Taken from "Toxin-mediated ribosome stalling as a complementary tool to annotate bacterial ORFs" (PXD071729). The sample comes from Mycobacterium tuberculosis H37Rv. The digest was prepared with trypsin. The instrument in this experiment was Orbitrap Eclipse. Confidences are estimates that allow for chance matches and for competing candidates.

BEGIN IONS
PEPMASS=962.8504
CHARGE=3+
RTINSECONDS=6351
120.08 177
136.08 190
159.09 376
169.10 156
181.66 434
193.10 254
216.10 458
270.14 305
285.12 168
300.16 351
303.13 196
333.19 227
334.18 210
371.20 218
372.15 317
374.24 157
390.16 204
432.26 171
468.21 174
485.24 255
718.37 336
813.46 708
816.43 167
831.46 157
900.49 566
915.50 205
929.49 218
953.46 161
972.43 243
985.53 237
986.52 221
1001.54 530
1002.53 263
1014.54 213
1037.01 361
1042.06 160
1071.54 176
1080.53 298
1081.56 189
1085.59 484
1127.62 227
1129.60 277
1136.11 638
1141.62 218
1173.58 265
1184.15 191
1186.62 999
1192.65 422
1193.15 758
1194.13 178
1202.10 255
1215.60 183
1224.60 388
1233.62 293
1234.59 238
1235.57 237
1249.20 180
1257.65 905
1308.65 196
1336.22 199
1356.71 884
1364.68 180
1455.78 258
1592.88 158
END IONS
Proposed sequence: TNSSLLTSILTYHVVAGQTSPANVVGTR
Posterior probability: 99%
Mods: none
Calculated monoisotopic mass: 2885.5247 Da
Precursor mass error: +1.6 ppm
Source protein: Immunogenic protein MPT70 (mpt70, P9WNF5)
Ions assigned: imm. Y at 136.08 | internal-PA at 169.10 | b2 at 216.10 | b3-H2O at 285.12 | b3 at 303.13 | y3 at 333.19 | b4-H2O at 372.15 | b4 at 390.16 | y4 at 432.26 | b5-H2O at 485.24 | y8 at 813.46 | y9 at 900.49 | y19++ at 985.53 | y10 at 1001.54 | y20++ at 1042.06 | y21++ at 1085.59 | y11 at 1129.60 | y22++ at 1136.11 | y23-NH3++ at 1184.15 | y12 at 1186.62 | y23++ at 1192.65 | y23++ iso1 at 1193.15 | y24++ at 1249.20 | y13 at 1257.65 | y26++ at 1336.22 | y14 at 1356.71 | y15 at 1455.78
Looks chimeric with: GYLANQENVMNPATWSGTGVVASHMTATEITNELNK/4 at m/z 962.96, with b3 at 334.18 | y3 at 374.24 | y6 at 718.37 | y7 at 831.46 | y12 at 1364.68